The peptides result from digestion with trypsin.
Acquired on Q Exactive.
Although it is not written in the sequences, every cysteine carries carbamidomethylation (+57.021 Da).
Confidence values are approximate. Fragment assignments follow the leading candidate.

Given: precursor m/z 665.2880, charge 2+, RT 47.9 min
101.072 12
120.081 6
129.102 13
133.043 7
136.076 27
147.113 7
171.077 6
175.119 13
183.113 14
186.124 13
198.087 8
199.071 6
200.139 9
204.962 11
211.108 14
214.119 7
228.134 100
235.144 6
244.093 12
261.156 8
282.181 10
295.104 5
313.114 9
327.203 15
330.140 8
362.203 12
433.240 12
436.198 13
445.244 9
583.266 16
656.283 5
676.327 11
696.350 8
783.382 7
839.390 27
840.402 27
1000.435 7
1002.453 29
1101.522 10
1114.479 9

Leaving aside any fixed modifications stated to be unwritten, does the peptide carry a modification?
No modification to report.

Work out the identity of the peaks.
y7+ 840.402
y4+ 583.266
y3+ 436.198
y1+ 175.119
a1+ 101.072
b3-NH3+ 313.114
y9+ 1114.479
b2-H2O+ 198.087
y5+ 696.350
b3+ 330.140
Imm-C(cam) 133.043
y6+ 783.382
y8+ 1000.435
Imm-F 120.081
b2-NH3+ 199.071
precursor-H2O++ 656.283

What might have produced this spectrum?
QSNCGSLFCTR - confident, 99%
Probable second peptide in the scan: INVYYNEATGGK, 2+, precursor 664.83. Ions: y1+ 147.113, b2+ 228.134, y3+ 261.156, b3+ 327.203, y4+ 362.203, y5+ 433.240, y7+ 676.327, y8+ 839.390, y9+ 1002.453, y10+ 1101.522